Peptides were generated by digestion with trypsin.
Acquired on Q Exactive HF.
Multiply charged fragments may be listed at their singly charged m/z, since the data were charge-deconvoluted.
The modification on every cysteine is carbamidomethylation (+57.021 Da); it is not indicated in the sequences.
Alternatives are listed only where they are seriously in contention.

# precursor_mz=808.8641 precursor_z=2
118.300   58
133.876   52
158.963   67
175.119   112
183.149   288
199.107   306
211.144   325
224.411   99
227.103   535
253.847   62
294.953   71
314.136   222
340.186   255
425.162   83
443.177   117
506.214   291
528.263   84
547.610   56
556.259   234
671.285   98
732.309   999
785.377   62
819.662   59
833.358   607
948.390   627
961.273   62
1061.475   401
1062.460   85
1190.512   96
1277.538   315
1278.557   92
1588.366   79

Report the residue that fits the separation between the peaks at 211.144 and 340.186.
That is a gap of 129.042, so it matches glutamate (E) (residue mass 129.043).

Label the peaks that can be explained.
175.119: y1 +R, 506.214: y4 +GCN, 732.309: y6 +PE, 833.358: y7 +T, 948.390: y8 +D, 1061.475: y9 +L, 1190.512: y10 +E, 1277.538: y11 +S, 211.144: b2 +LP, 340.186: b3 +E, 556.259: b5 +SE, 183.149: a2, 528.263: a5, 199.107: internal TP, 227.103: internal PE, 314.136: internal PES, 443.177: internal PESE, 671.285: internal PESELD

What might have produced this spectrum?
1) LPESELDTPEGCNR (high)